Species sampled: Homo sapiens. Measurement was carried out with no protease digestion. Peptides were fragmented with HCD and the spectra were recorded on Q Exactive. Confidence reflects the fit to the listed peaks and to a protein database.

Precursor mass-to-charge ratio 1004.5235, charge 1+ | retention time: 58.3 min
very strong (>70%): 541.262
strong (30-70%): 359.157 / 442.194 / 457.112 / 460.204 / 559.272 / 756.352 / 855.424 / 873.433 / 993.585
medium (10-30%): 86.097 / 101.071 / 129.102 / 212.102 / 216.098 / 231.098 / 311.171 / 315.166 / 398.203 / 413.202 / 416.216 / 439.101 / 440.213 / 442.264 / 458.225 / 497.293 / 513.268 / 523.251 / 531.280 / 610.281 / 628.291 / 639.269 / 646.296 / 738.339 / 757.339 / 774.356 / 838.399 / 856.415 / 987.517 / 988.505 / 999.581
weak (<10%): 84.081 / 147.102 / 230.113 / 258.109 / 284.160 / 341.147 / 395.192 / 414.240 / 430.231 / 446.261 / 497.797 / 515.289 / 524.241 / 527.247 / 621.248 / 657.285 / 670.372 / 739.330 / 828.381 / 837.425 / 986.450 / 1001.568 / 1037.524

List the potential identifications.
TEQTVSQVL (firm, 99%)

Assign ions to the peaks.
86.097	immonium L/I
101.071	immonium Q
212.102	internal QT-H2O
216.098	internal SQ
230.113	internal QT
231.098	b2
258.109	internal EQ
315.166	internal VSQ
359.157	b3
416.216	internal QTVS
442.194	b4-H2O
446.261	y4
458.225	internal EQTV
460.204	b4
531.280	a5
541.262	b5-H2O
559.272	b5
628.291	b6-H2O
756.352	b7-H2O
757.339	b7-NH3
774.356	b7
855.424	b8-H2O
873.433	b8

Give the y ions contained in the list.
y4.